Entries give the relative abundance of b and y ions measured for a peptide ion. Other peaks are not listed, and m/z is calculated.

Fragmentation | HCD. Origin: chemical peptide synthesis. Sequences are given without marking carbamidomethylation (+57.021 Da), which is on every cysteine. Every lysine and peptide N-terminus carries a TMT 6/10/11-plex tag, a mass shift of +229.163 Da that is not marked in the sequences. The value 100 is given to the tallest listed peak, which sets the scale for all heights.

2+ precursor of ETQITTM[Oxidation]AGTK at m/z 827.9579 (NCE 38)
moz=588.319 I=100 annotation=b3
moz=359.213 I=70 annotation=b1
moz=701.403 I=60 annotation=b4
moz=376.276 I=50 annotation=y1
moz=534.345 I=46 annotation=y3
moz=605.382 I=46 annotation=y4
moz=802.451 I=36 annotation=b5
moz=460.260 I=33 annotation=b2
moz=903.498 I=22 annotation=b6
moz=477.323 I=16 annotation=y2
moz=954.513 I=10 annotation=y7
moz=752.417 I=7 annotation=y5
moz=853.465 I=4 annotation=y6
moz=1050.534 I=3 annotation=b7
moz=1121.571 I=3 annotation=b8
moz=1067.597 I=2 annotation=y8

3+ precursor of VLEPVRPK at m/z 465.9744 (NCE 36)
moz=571.365 I=100 annotation=b3
moz=413.279 I=92 annotation=y5++
moz=473.328 I=89 annotation=y2
moz=442.323 I=27 annotation=b2
moz=329.239 I=24 annotation=b1
moz=534.342 I=24 annotation=y7++
moz=462.297 I=20 annotation=b6++
moz=376.276 I=19 annotation=y1
moz=237.168 I=13 annotation=y2++
moz=668.418 I=12 annotation=b4
moz=767.486 I=8 annotation=b5
moz=825.551 I=7 annotation=y5
moz=477.800 I=4 annotation=y6++
moz=1067.677 I=4 annotation=y7
moz=315.218 I=3 annotation=y3++
moz=510.824 I=2 annotation=b7++
moz=954.593 I=2 annotation=y6
moz=629.430 I=1 annotation=y3

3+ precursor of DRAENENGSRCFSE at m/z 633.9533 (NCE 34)
moz=235.092 I=100 annotation=y2
moz=148.060 I=86 annotation=y1
moz=472.735 I=83 annotation=b6++
moz=956.389 I=81 annotation=y8
moz=351.193 I=71 annotation=b4++
moz=842.346 I=65 annotation=y7
moz=529.757 I=54 annotation=b7++
moz=601.784 I=54 annotation=b9++
moz=251.153 I=46 annotation=b2++
moz=408.214 I=39 annotation=b5++
moz=778.331 I=36 annotation=y13++
moz=345.197 I=31 annotation=b1
moz=558.268 I=31 annotation=b8++
moz=1199.475 I=27 annotation=y10
moz=679.834 I=25 annotation=b10++
moz=785.325 I=20 annotation=y6
moz=1085.432 I=19 annotation=y9
moz=698.293 I=16 annotation=y5
moz=286.671 I=12 annotation=b3++
moz=833.384 I=10 annotation=b12++
moz=1399.554 I=8 annotation=y12
moz=701.378 I=7 annotation=b4
moz=382.161 I=5 annotation=y3

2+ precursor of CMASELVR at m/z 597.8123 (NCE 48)
moz=175.119 I=100 annotation=y1
moz=390.201 I=48 annotation=b1
moz=521.241 I=27 annotation=b2
moz=592.278 I=27 annotation=b3
moz=679.310 I=26 annotation=b4
moz=808.353 I=22 annotation=b5
moz=387.271 I=17 annotation=y3
moz=274.187 I=9 annotation=y2
moz=805.424 I=4 annotation=y7
moz=603.346 I=3 annotation=y5
moz=674.383 I=3 annotation=y6
moz=516.314 I=2 annotation=y4
moz=921.437 I=2 annotation=b6

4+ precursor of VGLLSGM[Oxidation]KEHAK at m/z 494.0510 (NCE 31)
moz=447.313 I=100 annotation=y2
moz=376.276 I=81 annotation=y1
moz=499.344 I=62 annotation=b3
moz=509.630 I=44 annotation=b10+++
moz=612.428 I=32 annotation=b4
moz=292.690 I=31 annotation=y3++
moz=584.372 I=31 annotation=y3
moz=681.384 I=29 annotation=y8++
moz=695.412 I=29 annotation=b9++
moz=637.868 I=16 annotation=y7++
moz=386.260 I=15 annotation=b2
moz=535.840 I=15 annotation=y5++
moz=454.592 I=13 annotation=y8+++
moz=533.309 I=9 annotation=b11+++
moz=630.891 I=9 annotation=b8++
moz=699.460 I=9 annotation=b5
moz=425.581 I=7 annotation=y7+++
moz=548.988 I=7 annotation=y11+++
moz=756.482 I=7 annotation=b6
moz=357.562 I=6 annotation=y5+++
moz=713.414 I=6 annotation=y4
moz=357.211 I=4 annotation=y4++

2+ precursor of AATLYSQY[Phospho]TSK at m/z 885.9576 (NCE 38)
moz=376.276 I=100 annotation=y1
moz=301.207 I=71 annotation=b1
moz=473.292 I=68 annotation=b3
moz=372.244 I=55 annotation=b2
moz=586.376 I=54 annotation=b4
moz=463.308 I=50 annotation=y2
moz=564.355 I=37 annotation=y3
moz=749.440 I=30 annotation=b5
moz=1022.476 I=23 annotation=y6
moz=807.385 I=15 annotation=y4
moz=836.472 I=9 annotation=b6
moz=1298.623 I=7 annotation=y8

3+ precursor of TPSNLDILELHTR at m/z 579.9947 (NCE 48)
moz=331.218 I=100 annotation=b1
moz=629.346 I=42 annotation=b4
moz=175.119 I=35 annotation=y1
moz=857.457 I=23 annotation=b6
moz=515.303 I=21 annotation=b3
moz=276.167 I=20 annotation=y2
moz=526.310 I=19 annotation=y4
moz=413.226 I=15 annotation=y3
moz=655.352 I=14 annotation=y5
moz=768.436 I=12 annotation=y6
moz=207.116 I=7 annotation=y3++
moz=881.520 I=4 annotation=y7
moz=996.547 I=3 annotation=y8
moz=612.341 I=2 annotation=y10++
moz=742.430 I=2 annotation=b5
moz=263.658 I=1 annotation=y4++

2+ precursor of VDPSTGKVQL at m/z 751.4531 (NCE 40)
moz=444.266 I=100 annotation=b2
moz=1058.641 I=24 annotation=y8
moz=329.239 I=23 annotation=b1
moz=572.342 I=12 annotation=b7++
moz=621.877 I=6 annotation=b8++
moz=773.508 I=6 annotation=y5
moz=685.906 I=5 annotation=b9++
moz=874.556 I=4 annotation=y6
moz=1173.668 I=4 annotation=y9
moz=628.350 I=3 annotation=b4
moz=729.398 I=3 annotation=b5
moz=961.588 I=3 annotation=y7
moz=529.824 I=2 annotation=y8++
moz=541.318 I=2 annotation=b3
moz=716.487 I=2 annotation=y4
moz=786.419 I=2 annotation=b6

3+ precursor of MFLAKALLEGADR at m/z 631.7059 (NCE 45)
moz=175.119 I=100 annotation=y1
moz=418.204 I=52 annotation=y4
moz=361.211 I=47 annotation=b1
moz=508.279 I=45 annotation=b2
moz=560.851 I=43 annotation=b6++
moz=525.333 I=40 annotation=b5++
moz=621.363 I=33 annotation=b3
moz=692.400 I=24 annotation=b4
moz=617.393 I=21 annotation=b7++
moz=844.452 I=19 annotation=y8
moz=660.331 I=12 annotation=y6
moz=773.415 I=12 annotation=y7
moz=693.419 I=10 annotation=y11++
moz=547.247 I=9 annotation=y5
moz=766.967 I=8 annotation=b10++
moz=673.935 I=7 annotation=b8++
moz=636.877 I=5 annotation=y10++
moz=738.457 I=5 annotation=b9++
moz=290.146 I=4 annotation=y2
moz=1049.658 I=3 annotation=b5
moz=1201.710 I=3 annotation=y9
moz=1272.747 I=3 annotation=y10
moz=274.127 I=2 annotation=y5++
moz=601.359 I=2 annotation=y9++
moz=859.999 I=2 annotation=b12++
moz=1385.831 I=1 annotation=y11

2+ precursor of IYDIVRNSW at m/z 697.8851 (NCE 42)
moz=621.345 I=100 annotation=b3
moz=734.429 I=35 annotation=b4
moz=774.426 I=34 annotation=y6
moz=343.254 I=23 annotation=b1
moz=1052.516 I=18 annotation=y8
moz=506.318 I=10 annotation=b2
moz=833.497 I=10 annotation=b5
moz=205.097 I=9 annotation=y1
moz=495.303 I=9 annotation=b6++
moz=292.129 I=6 annotation=y2
moz=562.273 I=6 annotation=y4
moz=889.453 I=5 annotation=y7
moz=552.324 I=4 annotation=b7++
moz=661.342 I=4 annotation=y5
moz=595.840 I=2 annotation=b8++
moz=406.172 I=1 annotation=y3

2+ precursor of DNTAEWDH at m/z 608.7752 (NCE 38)
moz=156.077 I=100 annotation=y1
moz=760.367 I=56 annotation=b5
moz=271.104 I=35 annotation=y2
moz=1061.474 I=31 annotation=b7
moz=631.325 I=26 annotation=b4
moz=560.288 I=23 annotation=b3
moz=345.197 I=11 annotation=b1
moz=457.183 I=9 annotation=y3
moz=459.240 I=8 annotation=b2
moz=946.447 I=7 annotation=b6